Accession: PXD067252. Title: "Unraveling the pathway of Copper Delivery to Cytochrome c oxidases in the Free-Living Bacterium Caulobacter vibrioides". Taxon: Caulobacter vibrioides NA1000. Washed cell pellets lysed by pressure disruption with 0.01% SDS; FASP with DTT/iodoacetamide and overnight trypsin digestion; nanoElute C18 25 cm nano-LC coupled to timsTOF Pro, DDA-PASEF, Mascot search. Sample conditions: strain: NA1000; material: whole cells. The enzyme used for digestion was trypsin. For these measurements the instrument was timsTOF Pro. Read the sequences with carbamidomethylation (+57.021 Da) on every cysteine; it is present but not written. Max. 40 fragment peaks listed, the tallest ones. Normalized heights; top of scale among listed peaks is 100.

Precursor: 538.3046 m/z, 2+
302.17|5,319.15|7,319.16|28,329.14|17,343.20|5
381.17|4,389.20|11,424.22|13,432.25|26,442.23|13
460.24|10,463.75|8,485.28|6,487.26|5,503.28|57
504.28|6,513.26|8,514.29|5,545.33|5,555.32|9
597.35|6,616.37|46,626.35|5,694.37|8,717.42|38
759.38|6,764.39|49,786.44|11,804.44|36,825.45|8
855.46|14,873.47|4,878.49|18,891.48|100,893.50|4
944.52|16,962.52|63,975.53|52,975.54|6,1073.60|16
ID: LASSTIALDGK - confident, 99%
Chemical formula: C46H82N12O17
Calculated mass: 1074.5921 Da
Error: +2.4 ppm
Explained intensity: 63%
Cleavages seen: 8 of 10
Species: Caulobacter vibrioides
Peak annotations:
302.17  int(STI)
319.16  y3
389.20  int(SSTI)
432.25  y4
442.23  b5-H2O
460.24  b5
503.28  y5
555.32  b6-H2O
616.37  y6
626.35  b7-H2O
717.42  y7
786.44  y8-H2O
804.44  y8
873.47  y9-H2O
891.48  y9
944.52  y10-H2O
962.52  y10